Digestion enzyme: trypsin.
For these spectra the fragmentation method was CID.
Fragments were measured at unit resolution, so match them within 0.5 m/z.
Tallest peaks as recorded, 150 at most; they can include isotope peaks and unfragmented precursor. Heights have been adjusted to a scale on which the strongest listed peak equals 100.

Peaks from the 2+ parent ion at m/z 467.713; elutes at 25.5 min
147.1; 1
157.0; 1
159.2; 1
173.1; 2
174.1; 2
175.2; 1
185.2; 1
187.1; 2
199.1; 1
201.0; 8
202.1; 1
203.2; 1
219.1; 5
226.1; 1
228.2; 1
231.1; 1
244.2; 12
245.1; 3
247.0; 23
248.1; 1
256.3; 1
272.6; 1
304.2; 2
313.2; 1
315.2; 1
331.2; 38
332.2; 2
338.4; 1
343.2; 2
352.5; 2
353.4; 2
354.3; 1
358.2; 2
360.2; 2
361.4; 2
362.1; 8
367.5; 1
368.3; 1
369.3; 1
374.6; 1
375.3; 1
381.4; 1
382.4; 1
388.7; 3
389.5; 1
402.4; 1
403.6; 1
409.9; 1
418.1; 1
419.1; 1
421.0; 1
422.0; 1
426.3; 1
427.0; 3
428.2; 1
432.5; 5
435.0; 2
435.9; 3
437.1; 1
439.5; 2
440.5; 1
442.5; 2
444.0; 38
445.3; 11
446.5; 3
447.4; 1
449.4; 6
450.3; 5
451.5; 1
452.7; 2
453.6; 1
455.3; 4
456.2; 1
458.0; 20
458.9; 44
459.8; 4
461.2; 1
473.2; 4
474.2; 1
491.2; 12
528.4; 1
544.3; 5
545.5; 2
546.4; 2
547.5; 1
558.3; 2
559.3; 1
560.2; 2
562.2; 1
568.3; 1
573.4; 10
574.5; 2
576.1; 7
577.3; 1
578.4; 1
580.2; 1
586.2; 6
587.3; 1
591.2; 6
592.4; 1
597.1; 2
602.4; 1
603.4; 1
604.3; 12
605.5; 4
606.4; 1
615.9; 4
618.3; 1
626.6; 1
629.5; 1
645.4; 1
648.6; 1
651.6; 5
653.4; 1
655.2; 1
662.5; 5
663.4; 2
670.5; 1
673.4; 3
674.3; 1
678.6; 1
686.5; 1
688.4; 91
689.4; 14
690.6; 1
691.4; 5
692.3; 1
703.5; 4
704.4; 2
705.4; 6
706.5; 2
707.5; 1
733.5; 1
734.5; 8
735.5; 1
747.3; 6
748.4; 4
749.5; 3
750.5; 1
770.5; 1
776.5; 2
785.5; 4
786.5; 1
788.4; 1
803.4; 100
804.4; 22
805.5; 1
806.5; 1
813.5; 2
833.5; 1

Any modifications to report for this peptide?
No modifications to list.

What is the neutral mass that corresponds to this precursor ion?
933.411 Da, the result of (m/z minus 1.00728) times 2.

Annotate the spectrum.
219.1 [a2], 244.2 [y2], 247.0 [b2], 331.2 [y3], 362.1 [b3], 458.9 [p-H2O^2+], 473.2 [b4-H2O], 474.2 [b4-H2O iso1], 491.2 [b4], 573.4 [y5], 574.5 [y5 iso1], 586.2 [b5-H2O], 587.3 [b5-H2O iso1], 604.3 [b5], 673.4 [b6-H2O], 674.3 [b6-H2O iso1], 688.4 [y6], 689.4 [y6 iso1], 691.4 [b6], 692.3 [b6 iso1], 803.4 [y7], 804.4 [y7 iso1]

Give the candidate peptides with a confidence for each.
* MDDEISPK (secure)

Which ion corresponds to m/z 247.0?
m/z: 247.0 | Ion: b2 | Description: the first 2 residues (MD), charge 1+

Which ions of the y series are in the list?
y2, y3, y5, y6 and y7.